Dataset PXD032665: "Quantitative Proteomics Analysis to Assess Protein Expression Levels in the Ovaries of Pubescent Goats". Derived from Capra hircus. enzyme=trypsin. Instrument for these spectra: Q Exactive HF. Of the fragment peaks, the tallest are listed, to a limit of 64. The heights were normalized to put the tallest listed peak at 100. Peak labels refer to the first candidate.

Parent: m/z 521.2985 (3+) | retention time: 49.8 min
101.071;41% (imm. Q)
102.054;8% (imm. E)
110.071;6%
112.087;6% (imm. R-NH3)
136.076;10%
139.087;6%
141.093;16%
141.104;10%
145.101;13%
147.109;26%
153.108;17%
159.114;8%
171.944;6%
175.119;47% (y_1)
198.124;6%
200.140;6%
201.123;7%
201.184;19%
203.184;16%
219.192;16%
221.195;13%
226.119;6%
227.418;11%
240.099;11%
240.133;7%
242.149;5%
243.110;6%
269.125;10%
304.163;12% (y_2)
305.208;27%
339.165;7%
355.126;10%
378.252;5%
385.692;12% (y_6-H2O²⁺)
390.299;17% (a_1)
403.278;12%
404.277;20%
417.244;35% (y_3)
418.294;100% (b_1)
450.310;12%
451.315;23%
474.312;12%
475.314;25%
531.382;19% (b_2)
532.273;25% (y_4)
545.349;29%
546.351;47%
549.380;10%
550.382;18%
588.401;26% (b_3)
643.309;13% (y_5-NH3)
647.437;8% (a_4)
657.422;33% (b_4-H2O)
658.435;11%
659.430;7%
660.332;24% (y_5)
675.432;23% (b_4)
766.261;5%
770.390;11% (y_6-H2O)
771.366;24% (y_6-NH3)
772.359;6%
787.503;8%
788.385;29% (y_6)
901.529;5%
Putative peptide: (+304.21)-LLGSVQQDLER
Conf.: 0.99
Lower-ranked matches: none close
Modified residues: an iTRAQ 8-plex tag on the N-terminus; Formula: C60[13C]7H116N19[15N]O22; Theoretical neutral mass: 1560.8778 Da; Precursor mass error: -2.7 ppm; Backbone bonds with an ion: 10 of 10; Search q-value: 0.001; Observed mass: 1560.874 Da; Residues whose order the peaks leave open: none